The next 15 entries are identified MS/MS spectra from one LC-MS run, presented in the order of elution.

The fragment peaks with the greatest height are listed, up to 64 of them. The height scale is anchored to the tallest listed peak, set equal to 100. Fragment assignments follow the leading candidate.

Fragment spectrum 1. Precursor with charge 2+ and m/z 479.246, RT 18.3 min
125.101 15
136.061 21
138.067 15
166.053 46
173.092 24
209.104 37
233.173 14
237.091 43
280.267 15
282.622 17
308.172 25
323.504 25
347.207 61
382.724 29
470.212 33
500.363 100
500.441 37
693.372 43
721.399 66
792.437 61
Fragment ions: 721.40 b_7 | 792.44 b_8 | 166.05 y_1 | 237.09 y_2 | 209.10 b_2 | 308.17 b_3 | 173.09 y_2-CH4SO
Ranked matches:
* HAVKDAVAM[Oxidation] 99%
Modifications: oxidation on M9; Formula: C40H68N12O13S; Calculated mass: 956.4750 Da; Share of listed intensity explained: 42%

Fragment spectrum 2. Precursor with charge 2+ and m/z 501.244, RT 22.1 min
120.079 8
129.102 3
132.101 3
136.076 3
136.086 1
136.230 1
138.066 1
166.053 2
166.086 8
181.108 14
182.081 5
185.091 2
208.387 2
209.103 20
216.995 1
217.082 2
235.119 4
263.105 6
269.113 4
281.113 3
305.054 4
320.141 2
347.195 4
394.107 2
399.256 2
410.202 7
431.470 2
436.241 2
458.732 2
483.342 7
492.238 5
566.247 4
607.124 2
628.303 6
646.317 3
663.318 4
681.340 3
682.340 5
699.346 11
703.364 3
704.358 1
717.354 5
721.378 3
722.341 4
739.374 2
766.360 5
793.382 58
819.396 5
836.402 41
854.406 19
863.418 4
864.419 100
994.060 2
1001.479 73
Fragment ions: 864.42 y_8 | 1001.48 p | 793.38 y_7 | 836.40 b_8 | 209.10 b_2 | 181.11 a_2 | 120.08 imm(F) | 166.09 y_1 | 263.11 y_2-H2O | 492.24 p-H2O 2+ | 566.25 y_5 | 722.34 y_6 | 703.36 b_7-H2O | 721.38 b_7 | 281.11 y_2 | 217.08 internal TD | 436.24 b_4 | 185.09 internal PS
Ranked matches:
* HAARPSTDF 99%
Modifications: none; Formula: C43H64N14O14; Calculated mass: 1000.4726 Da; Share of listed intensity explained: 72%

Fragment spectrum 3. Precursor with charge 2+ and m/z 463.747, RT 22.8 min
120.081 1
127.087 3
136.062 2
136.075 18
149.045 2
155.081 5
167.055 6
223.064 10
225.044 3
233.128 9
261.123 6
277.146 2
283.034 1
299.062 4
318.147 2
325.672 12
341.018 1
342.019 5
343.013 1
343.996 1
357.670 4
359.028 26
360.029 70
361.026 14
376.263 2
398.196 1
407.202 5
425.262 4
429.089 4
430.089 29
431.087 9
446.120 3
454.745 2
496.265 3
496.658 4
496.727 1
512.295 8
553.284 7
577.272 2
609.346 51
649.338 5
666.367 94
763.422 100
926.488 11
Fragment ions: 763.42 y_7 | 666.37 y_6 | 609.35 y_5 | 136.08 imm(Y) | 926.49 p | 233.13 a_2 | 512.30 y_4 | 261.12 b_2 | 155.08 internal PG | 649.34 y_6-NH3 | 425.26 y_3 | 127.09 internal PG-CO | 454.75 p-H2O 2+ | 318.15 b_3 | 398.20 b_7 2+
Ranked matches:
* YPGPSHRI 99%
Modifications: none; Formula: C42H63N13O11; Calculated mass: 925.4770 Da; Share of listed intensity explained: 58%

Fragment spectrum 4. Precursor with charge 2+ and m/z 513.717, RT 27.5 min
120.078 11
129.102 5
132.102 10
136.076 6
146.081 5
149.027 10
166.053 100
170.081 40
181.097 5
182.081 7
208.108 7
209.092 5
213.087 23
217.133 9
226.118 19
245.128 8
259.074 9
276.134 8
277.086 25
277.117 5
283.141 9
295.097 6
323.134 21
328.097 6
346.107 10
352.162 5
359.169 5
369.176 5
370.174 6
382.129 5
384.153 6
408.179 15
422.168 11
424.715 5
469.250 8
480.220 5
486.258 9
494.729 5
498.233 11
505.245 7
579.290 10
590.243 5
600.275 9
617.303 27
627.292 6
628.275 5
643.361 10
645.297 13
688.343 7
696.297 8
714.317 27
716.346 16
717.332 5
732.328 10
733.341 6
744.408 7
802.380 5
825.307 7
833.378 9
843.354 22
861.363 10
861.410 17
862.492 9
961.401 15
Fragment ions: 166.05 y_1 | 714.32 b_8-H2O | 277.09 y_2-H2O | 843.35 b_9-H2O | 645.30 b_7 | 120.08 imm(F) | 861.36 b_9 | 732.33 b_8 | 217.13 a_2 | 833.38 a_9 | 283.14 internal PQG | 245.13 b_2 | 627.29 b_7-H2O | 295.10 y_2 | 370.17 internal PQGS | 590.24 y_7-CH4SO | 382.13 y_3 | 628.28 b_7-NH3
Ranked matches:
* FPQGSGASEM[Oxidation] 90%
Modifications: oxidation on M10; Formula: C42H63N11O17S; Calculated mass: 1025.4124 Da; Share of listed intensity explained: 39%
Further peaks fit a co-eluting peptide: QPNASVHQF/2 at m/z 514.25, with 226.12 b_2 | 498.23 b_5 | 617.30 y_5 | 688.34 y_6 | 802.38 y_7

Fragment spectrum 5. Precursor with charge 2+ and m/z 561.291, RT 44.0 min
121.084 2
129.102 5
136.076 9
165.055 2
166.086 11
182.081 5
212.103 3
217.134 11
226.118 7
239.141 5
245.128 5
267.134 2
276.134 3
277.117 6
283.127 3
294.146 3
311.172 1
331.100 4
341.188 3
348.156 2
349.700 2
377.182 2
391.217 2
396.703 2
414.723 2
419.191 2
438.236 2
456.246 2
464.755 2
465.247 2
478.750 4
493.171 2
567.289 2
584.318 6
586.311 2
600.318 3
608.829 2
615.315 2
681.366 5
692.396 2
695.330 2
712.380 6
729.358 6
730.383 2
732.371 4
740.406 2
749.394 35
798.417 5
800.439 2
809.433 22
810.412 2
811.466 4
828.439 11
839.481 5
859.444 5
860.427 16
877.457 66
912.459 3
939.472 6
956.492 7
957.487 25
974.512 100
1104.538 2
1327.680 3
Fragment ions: 974.51 y_8 | 877.46 y_7 | 749.39 y_6 | 957.49 y_8-NH3 | 860.43 y_7-NH3 | 217.13 a_2 | 166.09 y_1 | 828.44 b_7 | 956.49 b_8 | 226.12 internal PQ | 939.47 b_8-NH3 | 277.12 y_2-NH3 | 681.37 internal PQGRLE | 245.13 b_2 | 859.44 y_7-H2O | 478.75 b_8 2+ | 732.37 y_6-NH3 | 276.13 y_2-H2O | 294.15 y_2 | 800.44 a_7 | 414.72 b_7 2+ | 586.31 b_5
Ranked matches:
* FPQGRLEQF 99%
Modifications: none; Formula: C52H76N14O14; Calculated mass: 1120.5665 Da; Share of listed intensity explained: 70%

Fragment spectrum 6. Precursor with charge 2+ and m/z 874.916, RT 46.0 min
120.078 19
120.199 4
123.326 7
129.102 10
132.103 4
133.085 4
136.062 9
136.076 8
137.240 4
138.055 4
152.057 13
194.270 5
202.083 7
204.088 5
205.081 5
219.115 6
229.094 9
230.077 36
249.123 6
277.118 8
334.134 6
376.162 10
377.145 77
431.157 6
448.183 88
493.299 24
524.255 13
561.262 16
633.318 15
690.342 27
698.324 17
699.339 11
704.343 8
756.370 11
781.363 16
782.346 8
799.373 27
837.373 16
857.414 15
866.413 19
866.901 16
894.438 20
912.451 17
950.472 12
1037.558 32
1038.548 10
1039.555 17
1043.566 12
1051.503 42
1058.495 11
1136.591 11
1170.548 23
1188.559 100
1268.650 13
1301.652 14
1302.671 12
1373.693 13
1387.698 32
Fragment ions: 1188.56 y_10 | 448.18 b_4 | 377.15 b_3 | 1051.50 y_9 | 230.08 b_2 | 799.37 b_7 | 1170.55 y_10-H2O | 894.44 b_8-H2O | 866.41 p-NH3 2+ | 912.45 b_8 | 698.32 b_6 | 837.37 y_7 | 561.26 b_5 | 781.36 b_7-H2O | 1301.65 y_11 | 1268.65 b_11 | 1136.59 b_10-H2O | 376.16 internal NNF | 229.09 internal NN | 782.35 b_7-NH3 | 277.12 internal FE | 202.08 a_2 | 249.12 internal FE-CO | 431.16 b_4-NH3 | 205.08 y_2
Ranked matches:
* NDFAIHTLKNNFEAD 99%
Modifications: none; Formula: C77H113N21O26; Calculated mass: 1747.8166 Da; Share of listed intensity explained: 60%

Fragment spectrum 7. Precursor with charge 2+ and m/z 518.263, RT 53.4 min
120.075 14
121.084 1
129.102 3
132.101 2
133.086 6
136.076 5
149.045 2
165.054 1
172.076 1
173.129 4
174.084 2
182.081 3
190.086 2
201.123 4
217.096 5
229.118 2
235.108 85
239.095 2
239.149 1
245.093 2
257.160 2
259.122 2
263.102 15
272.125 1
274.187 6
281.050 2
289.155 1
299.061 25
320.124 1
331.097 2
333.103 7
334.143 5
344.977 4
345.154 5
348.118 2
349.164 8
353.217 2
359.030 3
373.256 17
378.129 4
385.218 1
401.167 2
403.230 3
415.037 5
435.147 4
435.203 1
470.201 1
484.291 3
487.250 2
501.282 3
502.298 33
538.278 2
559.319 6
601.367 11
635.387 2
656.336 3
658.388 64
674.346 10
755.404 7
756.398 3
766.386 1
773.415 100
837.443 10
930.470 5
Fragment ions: 773.42 y_7 | 235.11 a_2 | 658.39 y_6 | 502.30 y_4 | 373.26 y_3 | 263.10 b_2 | 601.37 y_5 | 755.40 y_7-H2O | 274.19 y_2 | 378.13 b_3 | 201.12 internal VE-CO | 435.15 b_4 | 484.29 y_4-H2O | 245.09 b_2-H2O | 229.12 internal VE | 257.16 y_2-NH3 | 401.17 internal DGVE | 272.13 internal DGV | 385.22 internal EVR | 320.12 internal FDG
Ranked matches:
* DFDGVEVRV 99%
Modifications: none; Formula: C45H70N12O16; Calculated mass: 1034.5033 Da; Share of listed intensity explained: 67%

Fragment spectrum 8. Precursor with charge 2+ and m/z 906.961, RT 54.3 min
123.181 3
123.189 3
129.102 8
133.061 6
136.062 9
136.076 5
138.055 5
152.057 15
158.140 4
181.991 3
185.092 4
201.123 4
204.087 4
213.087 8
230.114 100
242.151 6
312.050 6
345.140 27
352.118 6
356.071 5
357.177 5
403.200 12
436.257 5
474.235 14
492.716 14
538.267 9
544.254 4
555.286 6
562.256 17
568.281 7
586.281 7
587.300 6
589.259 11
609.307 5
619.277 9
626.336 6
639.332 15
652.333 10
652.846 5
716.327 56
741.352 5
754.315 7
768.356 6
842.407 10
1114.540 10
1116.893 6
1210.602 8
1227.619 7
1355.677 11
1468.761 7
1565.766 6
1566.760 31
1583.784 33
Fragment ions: 230.11 y_2 | 1583.78 b_14 | 1566.76 b_14-NH3 | 345.14 y_3 | 492.72 b_9-NH3 2+ | 1355.68 b_12 | 1114.54 b_10 | 213.09 y_2-NH3 | 1210.60 b_11-NH3 | 1468.76 b_13 | 1227.62 b_11 | 586.28 b_5 | 1565.77 b_14-H2O | 133.06 y_1 | 768.36 b_7-NH3 | 242.15 internal LQ | 357.18 internal QID
Ranked matches:
* QKDDVAQTDLLQIDPN 90%
Modifications: none; Formula: C76H125N21O30; Calculated mass: 1811.8901 Da; Share of listed intensity explained: 49%

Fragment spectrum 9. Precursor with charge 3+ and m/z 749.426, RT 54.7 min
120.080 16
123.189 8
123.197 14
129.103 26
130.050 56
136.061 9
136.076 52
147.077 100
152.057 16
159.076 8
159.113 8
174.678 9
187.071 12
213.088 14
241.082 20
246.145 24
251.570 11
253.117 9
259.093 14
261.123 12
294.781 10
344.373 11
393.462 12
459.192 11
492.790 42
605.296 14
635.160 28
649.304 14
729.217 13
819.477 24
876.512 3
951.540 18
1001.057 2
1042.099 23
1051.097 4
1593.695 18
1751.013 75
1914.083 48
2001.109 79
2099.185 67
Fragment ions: 147.08 y_1 | 2001.11 b_17 | 1751.01 b_15 | 130.05 y_1-NH3 | 136.08 imm(Y) | 1914.08 b_16 | 246.15 y_2 | 819.48 b_14 2+ | 1042.10 y_18 2+ | 605.30 b_5 | 261.12 b_2 | 459.19 b_4-H2O | 1001.06 b_17 2+
Ranked matches:
* YPSEKSLVKLHKQVIYSVQ 90%
Modifications: none; Formula: C104H168N26O29; Calculated mass: 2245.2471 Da; Share of listed intensity explained: 55%

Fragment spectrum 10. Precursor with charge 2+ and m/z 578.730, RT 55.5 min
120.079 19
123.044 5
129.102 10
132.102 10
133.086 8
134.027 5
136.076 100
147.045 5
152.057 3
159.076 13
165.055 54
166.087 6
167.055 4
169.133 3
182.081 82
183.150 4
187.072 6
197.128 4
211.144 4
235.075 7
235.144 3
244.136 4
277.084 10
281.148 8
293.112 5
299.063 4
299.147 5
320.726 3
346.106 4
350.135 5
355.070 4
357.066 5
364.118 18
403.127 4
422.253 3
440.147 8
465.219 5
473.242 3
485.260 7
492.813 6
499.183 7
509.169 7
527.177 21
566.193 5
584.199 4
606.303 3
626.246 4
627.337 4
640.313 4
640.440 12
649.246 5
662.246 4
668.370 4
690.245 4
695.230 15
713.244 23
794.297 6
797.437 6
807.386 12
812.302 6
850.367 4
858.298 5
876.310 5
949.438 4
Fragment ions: 136.08 imm(Y) | 182.08 y_1 | 713.24 b_6 | 527.18 internal YSM[Oxidation]E | 364.12 internal SM[Oxidation]E | 695.23 b_6-H2O | 159.08 a_2 | 277.08 internal M[Oxidation]E | 440.15 internal M[Oxidation]EY | 281.15 y_2 | 235.08 internal SM[Oxidation] | 187.07 b_2 | 858.30 b_7-H2O | 350.14 b_3 | 876.31 b_7 | 566.19 b_5-H2O | 649.25 b_6-CH4SO | 293.11 internal EY | 584.20 b_5 | 346.11 internal SM[Oxidation]E-H2O
Ranked matches:
* DAYSM[Oxidation]EYVY 99%
Modifications: oxidation on M5; Formula: C52H69N9O19S; Calculated mass: 1155.4430 Da; Share of listed intensity explained: 55%

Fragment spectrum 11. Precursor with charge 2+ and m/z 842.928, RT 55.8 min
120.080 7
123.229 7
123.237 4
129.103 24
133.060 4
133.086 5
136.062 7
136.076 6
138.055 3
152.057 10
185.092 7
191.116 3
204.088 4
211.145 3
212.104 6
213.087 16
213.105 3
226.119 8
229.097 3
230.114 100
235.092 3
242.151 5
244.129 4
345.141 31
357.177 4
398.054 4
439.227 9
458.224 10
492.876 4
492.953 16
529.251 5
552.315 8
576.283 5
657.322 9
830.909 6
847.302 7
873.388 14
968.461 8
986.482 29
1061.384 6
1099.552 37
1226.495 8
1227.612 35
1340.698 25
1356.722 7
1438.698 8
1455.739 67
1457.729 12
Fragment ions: 230.11 y_2 | 1455.74 b_13 | 1099.55 b_10 | 1227.61 b_11 | 345.14 y_3 | 986.48 b_9 | 1340.70 b_12 | 213.09 y_2-NH3 | 873.39 b_8 | 458.22 b_4 | 657.32 b_6 | 226.12 b_2-H2O | 968.46 b_9-H2O | 1438.70 b_13-NH3 | 212.10 y_2-H2O | 242.15 internal LQ | 529.25 b_5 | 133.06 y_1 | 357.18 internal QID | 244.13 b_2
Ranked matches:
* KDDVAQTDLLQIDPN 99%
Modifications: none; Formula: C71H117N19O28; Calculated mass: 1683.8315 Da; Share of listed intensity explained: 69%

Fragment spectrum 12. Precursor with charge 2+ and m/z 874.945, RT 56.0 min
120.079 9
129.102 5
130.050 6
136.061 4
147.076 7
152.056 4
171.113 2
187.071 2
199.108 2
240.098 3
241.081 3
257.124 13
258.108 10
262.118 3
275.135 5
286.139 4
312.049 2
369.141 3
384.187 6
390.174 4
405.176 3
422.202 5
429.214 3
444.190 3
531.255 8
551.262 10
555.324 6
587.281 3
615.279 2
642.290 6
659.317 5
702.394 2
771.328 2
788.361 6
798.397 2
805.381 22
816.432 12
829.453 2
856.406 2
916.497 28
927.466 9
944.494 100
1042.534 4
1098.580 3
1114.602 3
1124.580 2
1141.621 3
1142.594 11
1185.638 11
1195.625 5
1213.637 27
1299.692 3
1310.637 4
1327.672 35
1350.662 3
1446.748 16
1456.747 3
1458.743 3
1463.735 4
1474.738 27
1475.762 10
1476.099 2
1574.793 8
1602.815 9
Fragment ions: 944.49 b_9 | 1327.67 b_13 | 916.50 a_9 | 1213.64 b_12 | 1474.74 b_14 | 805.38 y_7 | 1446.75 a_14 | 257.12 y_2-H2O | 816.43 b_7 | 1142.59 b_11 | 1185.64 a_12 | 258.11 y_2-NH3 | 927.47 b_9-NH3 | 120.08 imm(F) | 531.26 internal PTANF | 147.08 y_1 | 384.19 internal PTAN | 555.32 b_5 | 788.36 y_7-NH3 | 130.05 y_1-NH3 | 275.14 y_2 | 659.32 internal PTANFQ | 422.20 y_3 | 1195.63 b_12-H2O | 1310.64 b_13-NH3 | 1463.74 y_13 | 286.14 b_3 | 390.17 internal NFQ | 1114.60 a_11 | 1350.66 y_12 | 405.18 y_3-NH3 | 262.12 internal FN | 702.39 b_6 | 1124.58 b_11-H2O | 187.07 b_2 | 171.11 internal AV | 199.11 internal PT
Ranked matches:
* DAVLRFNGAPTANFQQ 99%
Modifications: none; Formula: C77H117N23O24; Calculated mass: 1747.8642 Da; Share of listed intensity explained: 80%

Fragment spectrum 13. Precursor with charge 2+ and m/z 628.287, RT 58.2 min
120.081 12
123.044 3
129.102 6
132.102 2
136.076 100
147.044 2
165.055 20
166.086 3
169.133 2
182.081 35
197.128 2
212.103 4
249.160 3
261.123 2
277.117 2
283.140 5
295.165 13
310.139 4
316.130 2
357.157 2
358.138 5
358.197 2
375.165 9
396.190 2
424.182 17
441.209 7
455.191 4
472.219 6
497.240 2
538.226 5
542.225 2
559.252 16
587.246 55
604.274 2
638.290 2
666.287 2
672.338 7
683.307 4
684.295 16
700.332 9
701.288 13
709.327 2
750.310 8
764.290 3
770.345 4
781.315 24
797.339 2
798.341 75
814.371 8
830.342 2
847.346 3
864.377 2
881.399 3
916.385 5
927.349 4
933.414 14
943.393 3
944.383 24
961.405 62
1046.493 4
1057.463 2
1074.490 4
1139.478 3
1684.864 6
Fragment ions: 136.08 imm(Y) | 798.34 b_7 | 961.41 b_8 | 587.25 internal PPDNY | 182.08 y_1 | 944.38 b_8-NH3 | 781.32 b_7-NH3 | 424.18 internal PPDN | 684.30 b_6 | 933.41 a_8 | 295.17 y_2 | 700.33 internal PPDNYL | 375.17 b_3 | 472.22 b_4 | 358.14 b_3-NH3 | 1074.49 b_9 | 455.19 b_4-NH3 | 310.14 internal PPD | 1046.49 a_9 | 770.35 a_7 | 212.10 b_2 | 881.40 y_7 | 943.39 b_8-H2O | 357.16 b_3-H2O | 261.12 internal PY | 1057.46 b_9-NH3 | 666.29 b_6-H2O | 864.38 y_7-NH3
Ranked matches:
* NPYPPDNYLY 99%
Modifications: none; Formula: C60H78N12O18; Calculated mass: 1254.5557 Da; Share of listed intensity explained: 74%

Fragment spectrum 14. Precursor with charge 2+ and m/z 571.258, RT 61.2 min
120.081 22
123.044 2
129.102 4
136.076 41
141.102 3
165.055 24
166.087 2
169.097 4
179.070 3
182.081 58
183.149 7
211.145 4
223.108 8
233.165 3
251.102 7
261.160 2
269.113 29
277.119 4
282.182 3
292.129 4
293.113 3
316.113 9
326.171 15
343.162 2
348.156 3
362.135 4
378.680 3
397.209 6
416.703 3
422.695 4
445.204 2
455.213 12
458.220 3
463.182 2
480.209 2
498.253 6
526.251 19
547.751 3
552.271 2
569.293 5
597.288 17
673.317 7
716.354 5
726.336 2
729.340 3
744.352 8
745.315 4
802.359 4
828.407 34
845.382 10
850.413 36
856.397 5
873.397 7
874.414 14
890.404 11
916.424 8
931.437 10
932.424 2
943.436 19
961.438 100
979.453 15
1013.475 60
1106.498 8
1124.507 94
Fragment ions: 182.08 y_1 | 136.08 imm(Y) | 269.11 y_2 | 120.08 imm(F) | 526.25 b_5 | 597.29 b_6 | 326.17 internal PID | 455.21 internal PIDE | 316.11 internal DEA | 744.35 b_7 | 251.10 y_2-H2O | 873.40 b_8 | 673.32 internal PIDEAF | 397.21 b_4 | 498.25 a_5 | 569.29 a_6 | 169.10 b_2 | 348.16 internal EAF | 141.10 a_2 | 282.18 b_3 | 463.18 internal DEAF
Ranked matches:
* APIDEAFESY 99%
Modifications: none; Formula: C52H72N10O19; Calculated mass: 1140.4975 Da; Share of listed intensity explained: 34%

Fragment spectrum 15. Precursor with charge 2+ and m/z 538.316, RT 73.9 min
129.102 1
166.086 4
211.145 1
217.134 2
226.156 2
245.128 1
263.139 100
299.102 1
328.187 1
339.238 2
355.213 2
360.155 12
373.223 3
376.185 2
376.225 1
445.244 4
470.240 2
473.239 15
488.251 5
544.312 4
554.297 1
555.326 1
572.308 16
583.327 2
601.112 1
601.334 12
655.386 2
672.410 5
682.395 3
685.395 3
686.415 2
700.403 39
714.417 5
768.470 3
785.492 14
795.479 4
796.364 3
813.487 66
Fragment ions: 263.14 y_2 | 813.49 b_7 | 700.40 b_6 | 572.31 internal PFDLV | 473.24 internal PFDL | 785.49 a_7 | 360.16 internal PFD | 601.33 b_5 | 672.41 a_6 | 488.25 b_4 | 166.09 y_1 | 795.48 b_7-H2O | 685.40 y_6-H2O | 373.22 b_3 | 682.40 b_6-H2O | 583.33 b_5-H2O | 376.19 internal FDL | 470.24 b_4-H2O | 226.16 b_2 | 355.21 b_3-H2O | 245.13 y_2-H2O | 211.15 internal IP | 328.19 internal DLV | 376.23 y_3
Ranked matches:
* KPFDLVIPF 99%
Modifications: none; Formula: C55H82N10O12; Calculated mass: 1074.6114 Da; Share of listed intensity explained: 91%

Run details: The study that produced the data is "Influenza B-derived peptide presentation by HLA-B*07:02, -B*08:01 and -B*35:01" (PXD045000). The sample material stems from Homo sapiens. Experimental condition: strain: C1R.B*35:01; material: B-lymphoblastoid cells; genotype: transfected with HLA-B*35:01; treatment: uninfected; extract: HLA class I peptides immunopurified with W6/32 antibody; fraction: pool 9. Which protease was used? None; the peptides were measured undigested. The data come from Q Exactive.